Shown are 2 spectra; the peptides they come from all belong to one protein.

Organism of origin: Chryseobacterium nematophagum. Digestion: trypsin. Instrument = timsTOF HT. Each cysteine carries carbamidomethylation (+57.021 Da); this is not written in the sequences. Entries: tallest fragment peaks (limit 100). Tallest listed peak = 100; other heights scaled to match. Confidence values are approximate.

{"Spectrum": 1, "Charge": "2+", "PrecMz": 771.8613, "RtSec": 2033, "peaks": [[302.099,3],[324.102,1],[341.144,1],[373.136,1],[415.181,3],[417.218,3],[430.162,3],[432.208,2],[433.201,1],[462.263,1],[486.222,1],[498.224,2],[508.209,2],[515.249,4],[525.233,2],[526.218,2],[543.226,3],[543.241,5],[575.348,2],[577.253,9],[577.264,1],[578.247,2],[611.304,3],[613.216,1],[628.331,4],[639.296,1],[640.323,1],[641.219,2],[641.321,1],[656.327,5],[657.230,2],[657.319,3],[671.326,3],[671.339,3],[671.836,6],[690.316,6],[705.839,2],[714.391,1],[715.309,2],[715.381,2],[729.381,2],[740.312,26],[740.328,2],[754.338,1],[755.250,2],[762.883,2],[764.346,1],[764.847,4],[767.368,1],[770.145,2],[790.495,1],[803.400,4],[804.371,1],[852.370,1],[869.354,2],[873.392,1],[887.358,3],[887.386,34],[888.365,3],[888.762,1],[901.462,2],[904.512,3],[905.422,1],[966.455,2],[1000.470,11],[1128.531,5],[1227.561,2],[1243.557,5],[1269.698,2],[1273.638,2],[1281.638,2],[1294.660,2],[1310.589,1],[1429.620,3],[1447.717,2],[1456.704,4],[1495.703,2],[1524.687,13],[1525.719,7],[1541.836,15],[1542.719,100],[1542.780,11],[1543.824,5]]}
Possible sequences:
1. IGEDQIFYCNQR (0.99)
Assigned peaks:
* 302.099 = internal GED
* 373.136 = internal EDQ
* 415.181 = b4
* 417.218 = y3
* 486.222 = internal EDQI
* 515.249 = a5
* 525.233 = b5-H2O
* 526.218 = b5-NH3
* 543.241 = b5
* 577.253 = y4
* 628.331 = a6
* 639.296 = b6-NH3
* 656.327 = b6
* 715.309 = y11^2
* 740.312 = y5
* 803.400 = b7
* 887.386 = y6
* 966.455 = b8
* 1000.470 = y7
* 1128.531 = y8
* 1243.557 = y9
* 1429.620 = y11

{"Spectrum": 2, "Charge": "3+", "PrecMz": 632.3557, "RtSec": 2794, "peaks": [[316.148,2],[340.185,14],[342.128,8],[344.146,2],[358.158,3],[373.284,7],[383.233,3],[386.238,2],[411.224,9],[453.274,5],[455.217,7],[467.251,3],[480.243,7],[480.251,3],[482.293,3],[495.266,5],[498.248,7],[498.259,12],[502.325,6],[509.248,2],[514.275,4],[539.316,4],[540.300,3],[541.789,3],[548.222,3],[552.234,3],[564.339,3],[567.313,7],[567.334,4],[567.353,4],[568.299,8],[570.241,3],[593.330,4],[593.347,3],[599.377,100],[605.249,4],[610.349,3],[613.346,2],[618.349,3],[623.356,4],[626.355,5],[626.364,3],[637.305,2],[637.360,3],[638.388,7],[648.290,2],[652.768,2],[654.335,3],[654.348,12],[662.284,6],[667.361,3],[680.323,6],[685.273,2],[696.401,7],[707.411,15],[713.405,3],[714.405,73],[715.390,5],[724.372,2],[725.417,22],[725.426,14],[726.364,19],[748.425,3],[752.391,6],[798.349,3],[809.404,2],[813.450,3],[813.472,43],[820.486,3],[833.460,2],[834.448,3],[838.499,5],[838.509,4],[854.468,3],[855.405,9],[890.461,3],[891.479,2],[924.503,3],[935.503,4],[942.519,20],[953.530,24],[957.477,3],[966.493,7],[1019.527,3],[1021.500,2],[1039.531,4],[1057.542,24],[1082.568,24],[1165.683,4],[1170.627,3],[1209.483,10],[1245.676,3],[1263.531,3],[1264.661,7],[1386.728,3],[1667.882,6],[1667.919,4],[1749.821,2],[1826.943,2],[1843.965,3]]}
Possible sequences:
1. VKPELASLDEVDPELLK (0.99)
Assigned peaks:
* 316.148 = internal SLD
* 340.185 = internal PEL
* 342.128 = internal DPE
* 344.146 = internal DEV
* 358.158 = internal LDE
* 373.284 = y3
* 411.224 = internal PELA
* 453.274 = internal PELL
* 455.217 = internal DPEL
* 498.259 = internal PELAS
* 502.325 = y4
* 541.789 = b10^2
* 567.353 = b5
* 599.377 = y5
* 626.355 = p-H2O^3
* 638.388 = b6
* 696.401 = y6-H2O
* 707.411 = b7-H2O
* 714.405 = y6
* 725.417 = b7
* 813.472 = y7
* 820.486 = b8-H2O
* 834.448 = y15^2
* 838.499 = b8
* 924.503 = y8-H2O
* 935.503 = b9-H2O
* 942.519 = y8
* 953.530 = b9
* 1039.531 = y9-H2O
* 1057.542 = y9
* 1082.568 = b10
* 1170.627 = y10
* 1667.882 = y15

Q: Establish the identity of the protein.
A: Fe-S cluster assembly protein SufB (sufB, A0A3M7LDS8).

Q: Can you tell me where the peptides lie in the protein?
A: VKPELASLDEVDPELLK (93-109), IGEDQIFYCNQR (427-438).

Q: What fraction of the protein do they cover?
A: The sequence coverage is 29 of 482 residues, equal to 6%.